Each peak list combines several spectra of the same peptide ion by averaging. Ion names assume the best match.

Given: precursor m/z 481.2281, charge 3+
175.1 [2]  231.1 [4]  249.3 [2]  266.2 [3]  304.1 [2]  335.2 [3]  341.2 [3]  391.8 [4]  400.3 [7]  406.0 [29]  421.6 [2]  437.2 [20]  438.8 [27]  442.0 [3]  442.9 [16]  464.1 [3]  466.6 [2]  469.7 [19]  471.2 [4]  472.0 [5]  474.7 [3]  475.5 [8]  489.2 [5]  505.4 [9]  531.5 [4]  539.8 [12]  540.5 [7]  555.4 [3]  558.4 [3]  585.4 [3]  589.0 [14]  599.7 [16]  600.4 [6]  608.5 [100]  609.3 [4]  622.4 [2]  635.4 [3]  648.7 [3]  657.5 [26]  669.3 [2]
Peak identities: 175.1 is y1+; 266.2 is b2+; 304.1 is y2+; 391.8 is y6++; 438.8 is y10+++; 505.4 is y8++; 539.8 is y9-H3PO4++; 555.4 is y4+; 585.4 is b10-H3PO4++; 589.0 is y9++; 608.5 is y10-H3PO4++; 657.5 is y10++; 669.3 is y5+
Peptide: KHS[+79.9663]LNLNNHER
Conf.: 0.99
Also possible: none
Mods: phosphorylation on S3 | Theoretical neutral mass: 1440.6623 Da | Order not shown by the fragments: L4-N5, N8-H9

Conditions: The sample analysed here came from Plasmodium falciparum. Fragmentation method: CID. Fragment m/z values are accurate only to about 0.5.